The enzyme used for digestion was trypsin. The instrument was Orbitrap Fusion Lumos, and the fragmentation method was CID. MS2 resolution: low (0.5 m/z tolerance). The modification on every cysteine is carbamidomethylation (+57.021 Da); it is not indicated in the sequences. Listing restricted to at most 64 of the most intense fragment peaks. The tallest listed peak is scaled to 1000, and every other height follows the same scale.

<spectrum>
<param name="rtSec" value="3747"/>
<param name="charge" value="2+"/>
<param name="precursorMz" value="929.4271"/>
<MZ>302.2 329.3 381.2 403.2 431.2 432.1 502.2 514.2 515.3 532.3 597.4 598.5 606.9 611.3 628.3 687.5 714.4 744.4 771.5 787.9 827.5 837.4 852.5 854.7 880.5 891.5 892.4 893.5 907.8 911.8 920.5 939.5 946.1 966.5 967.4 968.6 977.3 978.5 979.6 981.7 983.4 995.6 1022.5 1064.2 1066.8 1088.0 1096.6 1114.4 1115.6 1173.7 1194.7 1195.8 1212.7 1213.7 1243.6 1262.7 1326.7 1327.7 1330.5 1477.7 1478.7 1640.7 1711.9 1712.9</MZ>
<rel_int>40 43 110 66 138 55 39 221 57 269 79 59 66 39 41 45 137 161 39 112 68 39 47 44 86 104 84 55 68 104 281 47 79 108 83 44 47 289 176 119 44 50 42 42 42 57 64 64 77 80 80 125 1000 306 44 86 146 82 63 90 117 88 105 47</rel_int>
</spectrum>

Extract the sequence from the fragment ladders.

From precursor m/z 929.4271 and charge 2+, the neutral mass comes to 1856.840 Da.

y series, read from the C-terminus, starting from water plus a proton (19.018):
y 381.2: +362.2 = unidentified residues
y 597.4: +216.2 = a gap consistent with D + T, or E + S
y 744.4: +147.0 = F
y 891.5: +147.1 = F
y 978.5: +87.0 = S
y 1115.6: +137.1 = H
y 1212.7: +97.1 = P
y 1326.7: +114.0 = N
MH+ minus the last y ion: 531.1 = unidentified residues

The b-ion series, read from the N-terminus, with a start of 1.007 (one proton):
b 431.2: +430.2 = unidentified residues
b 532.3: +101.1 = T
b 880.5: +348.2 = unidentified residues
b 1114.4: +233.9 = a gap consistent with A + Y, or F + S, or H + P, or M(+15.99) + S
b 1477.7: +363.3 = unidentified residues
b 1640.7: +163.0 = Y
b 1711.9: +71.2 = A
Remainder from the last b ion to MH+ minus water: 127.9 = K/Q

Reading, N- to C-terminus: [430.2]TNPHSFF[216.2]YA(K/Q) (unresolved stretches are given as masses).

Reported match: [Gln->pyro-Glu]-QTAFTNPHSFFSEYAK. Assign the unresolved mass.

The gap of 430.2 is [Gln->pyro-Glu]-QTAF, calculated 430.185.
The gap of 216.2 is SE, calculated 216.075.
The whole peptide comes to 1856.837 Da, against 1856.840 measured.

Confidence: 99%
Fragment assignments:
ion	m/z
y3	381.2
a4	403.2
b4	431.2
b4 13C	432.1
b5-H2O	514.2
b5	532.3
y5	597.4
y10^2	606.9
b6-H2O	628.3
y12^2	714.4
y6	744.4
y13^2	787.9
a8	852.5
b8	880.5
y7	891.5
precursor-H2O^2	920.5
a9	939.5
y8	978.5
y8 13C	979.6
b10-H2O	1096.6
b10	1114.4
y9	1115.6
y10	1212.7
y10 13C	1213.7
b11-H2O	1243.6
y11	1326.7
y11 13C	1327.7
b12-H2O	1330.5
b13	1477.7
b14	1640.7
b15	1711.9
b15 13C	1712.9